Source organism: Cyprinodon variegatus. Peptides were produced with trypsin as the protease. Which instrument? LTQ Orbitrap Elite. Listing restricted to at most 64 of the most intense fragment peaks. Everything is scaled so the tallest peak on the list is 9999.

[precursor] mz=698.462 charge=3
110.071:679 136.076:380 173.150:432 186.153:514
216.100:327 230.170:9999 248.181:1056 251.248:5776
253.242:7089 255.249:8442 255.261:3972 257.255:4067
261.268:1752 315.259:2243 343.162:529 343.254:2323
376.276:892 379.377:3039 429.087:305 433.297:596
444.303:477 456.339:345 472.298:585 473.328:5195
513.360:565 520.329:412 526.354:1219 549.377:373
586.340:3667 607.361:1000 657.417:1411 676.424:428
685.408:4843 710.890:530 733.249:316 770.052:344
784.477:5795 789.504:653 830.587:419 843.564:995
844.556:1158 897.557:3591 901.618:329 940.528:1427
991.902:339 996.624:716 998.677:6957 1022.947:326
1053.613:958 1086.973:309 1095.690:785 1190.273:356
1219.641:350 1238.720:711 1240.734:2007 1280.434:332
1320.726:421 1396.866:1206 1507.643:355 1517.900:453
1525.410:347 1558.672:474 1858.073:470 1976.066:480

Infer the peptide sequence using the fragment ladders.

Charge 3+ and m/z 698.462 put the neutral mass of the precursor at 2092.364 Da.

We read the y series from the C-terminus, starting from water plus a proton (19.018):
y1 376.276: +357.258 = K(+229.16)
y2 473.328: +97.052 = P
y3 830.587: +357.259 = K(+229.16)
y4 901.618: +71.031 = A
y5 998.677: +97.059 = P
Subtracting the last y ion from MH+: 1094.69 = a gap (residues unknown)

b fragments, read from the N-terminus, starting with one proton (1.007):
b1 343.254: +342.247 = L/I with the terminal +229.16
b2 472.298: +129.044 = E
b3 586.340: +114.042 = N
b4 685.408: +99.068 = V
b5 784.477: +99.069 = V
b6 897.557: +113.080 = L/I
b7 996.624: +99.067 = V
b8 1095.690: +99.066 = V

[+229.1629]-IENVVLVVPAK[+229.1629]PK[+229.1629], calculated mass 2092.359 Da, is the peptide that was matched. The mass differences alone cannot distinguish L from I.

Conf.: 99%
Matched peaks:
  376.276 y1
  473.328 y2
  830.587 y3
  901.618 y4
  998.677 y5
  549.377 y6²⁺
  343.254 b1
  472.298 b2
  586.340 b3
  685.408 b4
  784.477 b5
  897.557 b6
  996.624 b7
  1095.690 b8
  315.259 a1
  444.303 a2
  657.417 a4
  343.162 internal ENV
  526.354 internal PAK[+229.1629]
  230.170 tag ion
Likely co-fragmented peptide: [+229.1629]-ILGYISSGK[+229.1629], charge 2, m/z 698.44; its peaks: y2 433.297, b2 456.339, b3 513.360, y3 520.329, y4 607.361, b4 676.424, b5 789.504, y7 940.528, y8 1053.613